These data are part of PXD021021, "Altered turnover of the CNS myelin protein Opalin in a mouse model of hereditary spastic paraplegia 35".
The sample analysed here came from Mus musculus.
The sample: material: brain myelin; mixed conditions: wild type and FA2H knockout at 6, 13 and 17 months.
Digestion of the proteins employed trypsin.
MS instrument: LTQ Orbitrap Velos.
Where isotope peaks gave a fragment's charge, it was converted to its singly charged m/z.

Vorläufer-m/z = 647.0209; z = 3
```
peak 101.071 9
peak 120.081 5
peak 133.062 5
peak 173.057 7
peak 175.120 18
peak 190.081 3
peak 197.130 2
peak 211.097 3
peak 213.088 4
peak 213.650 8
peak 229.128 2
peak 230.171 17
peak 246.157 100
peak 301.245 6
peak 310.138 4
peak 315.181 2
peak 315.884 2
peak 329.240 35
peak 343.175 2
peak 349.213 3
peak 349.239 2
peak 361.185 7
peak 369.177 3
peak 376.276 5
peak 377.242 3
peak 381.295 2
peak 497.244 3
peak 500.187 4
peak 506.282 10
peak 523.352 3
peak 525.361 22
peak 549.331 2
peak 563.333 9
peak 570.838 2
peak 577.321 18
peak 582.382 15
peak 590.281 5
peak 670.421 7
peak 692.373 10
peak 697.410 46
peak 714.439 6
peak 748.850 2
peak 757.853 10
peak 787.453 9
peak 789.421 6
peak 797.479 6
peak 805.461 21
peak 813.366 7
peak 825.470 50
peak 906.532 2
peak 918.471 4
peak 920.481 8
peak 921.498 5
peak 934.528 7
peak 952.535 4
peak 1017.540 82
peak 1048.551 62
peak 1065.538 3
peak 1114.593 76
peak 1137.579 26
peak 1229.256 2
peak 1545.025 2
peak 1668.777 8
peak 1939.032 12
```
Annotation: y1 = 175.120 | y4 = 563.333 | y5 = 692.373 | y6 = 805.461 | y7 = 920.481 | y8 = 1017.540 | y9 = 1114.593 | b1 = 329.240 | b3 = 525.361 | b4 = 582.382 | b5 = 697.410 | b6 = 825.470 | y6-18 = 787.453 | a1 = 301.245 | a6 = 797.479 | internal-GD = 173.057 | internal-PV = 197.130 | internal-PD = 213.088 | internal-PPD = 310.138 | internal-PVGD = 369.177 | immonium Q = 101.071 | immonium F = 120.081 | cleaved tag = 230.171
Peptide candidates:
* [TMT6plex]-VPVGDQPPDIEFQIR	0.99
PTMs: a TMT 6/10/11-plex tag on the N-terminus
Chemical formula: C85[13C]4H140N21[15N]O26
Intensity explained: 56%
Observed mass: 1938.041 Da
Residues whose order the peaks leave open: P2-V3, F12-I14